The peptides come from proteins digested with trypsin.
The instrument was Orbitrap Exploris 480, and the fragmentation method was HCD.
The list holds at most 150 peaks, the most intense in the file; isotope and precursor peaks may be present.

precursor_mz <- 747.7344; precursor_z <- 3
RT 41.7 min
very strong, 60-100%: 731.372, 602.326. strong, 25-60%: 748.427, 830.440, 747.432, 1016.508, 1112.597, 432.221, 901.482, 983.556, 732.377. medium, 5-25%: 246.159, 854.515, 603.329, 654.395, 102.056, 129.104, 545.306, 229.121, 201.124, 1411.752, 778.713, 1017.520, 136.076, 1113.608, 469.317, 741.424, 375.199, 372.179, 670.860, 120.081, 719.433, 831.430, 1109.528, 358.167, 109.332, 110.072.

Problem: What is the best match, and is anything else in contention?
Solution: KNILNASIEELDAVEGIGEAR
Match confidence: secure, 99%
Competing matches: n/a

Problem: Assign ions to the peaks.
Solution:
731.372  y7
602.326  y6
830.440  y8
1016.508  y10
1112.597  b10
432.221  y4
901.482  y9
983.556  b9
732.377  y7+i
246.159  y2
854.515  b8
603.329  y6+i
654.395  b6
102.056  immonium E
545.306  y5
229.121  internal-LD
201.124  internal-SI
1411.752  b13
1113.608  b10+i
469.317  b4
741.424  b7
375.199  y3
372.179  internal-IEE
670.860  b12^2

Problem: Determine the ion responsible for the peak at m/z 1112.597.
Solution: The ion observed at m/z 1112.597 is b10. It represents the first 10 residues (KNILNASIEE), charge 1+.